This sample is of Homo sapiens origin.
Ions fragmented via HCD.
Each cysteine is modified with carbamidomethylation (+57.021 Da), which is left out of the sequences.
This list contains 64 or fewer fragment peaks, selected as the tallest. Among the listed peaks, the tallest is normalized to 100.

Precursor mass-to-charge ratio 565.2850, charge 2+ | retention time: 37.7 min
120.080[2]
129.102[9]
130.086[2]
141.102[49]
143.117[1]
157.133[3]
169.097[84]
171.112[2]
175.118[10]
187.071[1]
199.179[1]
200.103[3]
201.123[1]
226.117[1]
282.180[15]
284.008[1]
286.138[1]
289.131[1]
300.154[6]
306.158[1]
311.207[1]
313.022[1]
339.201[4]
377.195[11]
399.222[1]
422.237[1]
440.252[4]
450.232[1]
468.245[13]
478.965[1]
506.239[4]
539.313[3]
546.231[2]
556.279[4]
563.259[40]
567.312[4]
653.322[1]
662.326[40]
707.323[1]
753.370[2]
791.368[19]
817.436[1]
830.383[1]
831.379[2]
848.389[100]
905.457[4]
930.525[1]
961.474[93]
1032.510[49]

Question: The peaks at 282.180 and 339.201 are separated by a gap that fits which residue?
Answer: Measured gap 57.021 versus residue mass 57.021: a match to glycine (G).

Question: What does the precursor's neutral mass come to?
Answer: 1128.555 Da, found by subtracting 1.00728 from the m/z and multiplying the difference by 2.

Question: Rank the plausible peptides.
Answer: PALGEVGEAMR (confidence 99%)

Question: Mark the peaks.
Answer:
  141.102 a(2)
  143.117 internal LG-CO
  169.097 b(2)
  171.112 internal LG
  175.118 y(1)
  187.071 internal GE
  282.180 b(3)
  286.138 internal GEV
  289.131 y(2)-NH3
  300.154 internal LGE
  306.158 y(2)
  311.207 a(4)
  339.201 b(4)
  377.195 y(3)
  399.222 internal LGEV
  440.252 a(5)
  450.232 b(5)-H2O
  468.245 b(5)
  506.239 y(4)
  539.313 a(6)
  546.231 y(5)-NH3
  556.279 prec-H2O²⁺
  563.259 y(5)
  567.312 b(6)
  662.326 y(6)
  753.370 b(8)
  791.368 y(7)
  830.383 y(8)-H2O
  848.389 y(8)
  961.474 y(9)
  1032.510 y(10)

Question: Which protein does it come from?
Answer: Endophilin-A1 (SH3GL2, Q99962), residues 112 to 122.

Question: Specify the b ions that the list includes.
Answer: b2, b3, b4, b5, b6 and b8.

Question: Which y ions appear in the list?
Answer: y1, y2, y3, y4, y5, y6, y7, y8, y9 and y10.

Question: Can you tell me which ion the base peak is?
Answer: The ion at m/z 848.389 is y(8), corresponding to the last 8 residues (GEVGEAMR), charge 1+.